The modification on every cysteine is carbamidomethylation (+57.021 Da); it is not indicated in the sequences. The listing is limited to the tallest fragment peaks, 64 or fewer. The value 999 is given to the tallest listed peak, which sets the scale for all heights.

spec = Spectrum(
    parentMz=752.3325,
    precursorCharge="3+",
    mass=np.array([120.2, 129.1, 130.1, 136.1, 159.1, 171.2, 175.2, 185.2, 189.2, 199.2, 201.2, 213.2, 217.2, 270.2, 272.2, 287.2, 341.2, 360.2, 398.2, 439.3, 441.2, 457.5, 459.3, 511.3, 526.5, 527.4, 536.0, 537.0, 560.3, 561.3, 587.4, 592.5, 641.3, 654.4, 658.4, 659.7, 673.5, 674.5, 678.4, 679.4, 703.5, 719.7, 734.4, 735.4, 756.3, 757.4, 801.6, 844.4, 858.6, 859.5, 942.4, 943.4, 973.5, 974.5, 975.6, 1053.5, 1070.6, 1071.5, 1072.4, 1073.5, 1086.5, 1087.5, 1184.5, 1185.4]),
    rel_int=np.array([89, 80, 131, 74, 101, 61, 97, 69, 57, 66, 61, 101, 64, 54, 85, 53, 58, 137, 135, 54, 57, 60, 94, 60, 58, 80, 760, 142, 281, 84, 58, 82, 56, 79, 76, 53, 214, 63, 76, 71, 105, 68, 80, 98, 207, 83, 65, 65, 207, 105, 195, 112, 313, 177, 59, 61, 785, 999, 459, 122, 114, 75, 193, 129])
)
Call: NCPS[+79.9663]NPGS[+79.9663]PLPPASPRPPPR (95%)
Formula: C90H145N29O33P2S
Monoisotopic mass: 2253.9756 Da
Precursor error: +0.1 ppm
Bond coverage: 6 of 19
Protein: Protein FAM117A (FAM117A, Q9C073)
Species: Homo sapiens
Observed mass: 2253.976 Da
Order not shown by the fragments: C2-L10, P11-S14, P15-P17
Annotated peaks: 175.2 -> y1 +R; 272.2 -> y2 +P; 185.2 -> y3++ +P; 360.2 -> y6++ +PRP; 1070.6 -> y19++; 1184.5 -> b10; 441.2 -> b4-H3PO4; 973.5 -> b9-H3PO4; 1086.5 -> b10-H3PO4; 536.0 -> y10++ or b9++; 942.4 -> y17++ or y18-H3PO4++; 1087.5 -> b10-H3PO4 M+1; 1185.4 -> b10 M+1

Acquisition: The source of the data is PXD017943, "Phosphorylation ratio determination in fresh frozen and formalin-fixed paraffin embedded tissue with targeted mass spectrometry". Derived from Homo sapiens. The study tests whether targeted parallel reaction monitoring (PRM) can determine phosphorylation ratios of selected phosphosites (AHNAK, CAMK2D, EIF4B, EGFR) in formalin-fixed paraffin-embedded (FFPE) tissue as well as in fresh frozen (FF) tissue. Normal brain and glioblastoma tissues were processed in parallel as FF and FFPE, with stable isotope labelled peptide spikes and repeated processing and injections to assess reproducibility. Sample conditions: material: fresh frozen brain tissue; clinical group: normal brain. Instrument: Orbitrap Fusion Lumos. Fragment m/z values are accurate only to about 0.5.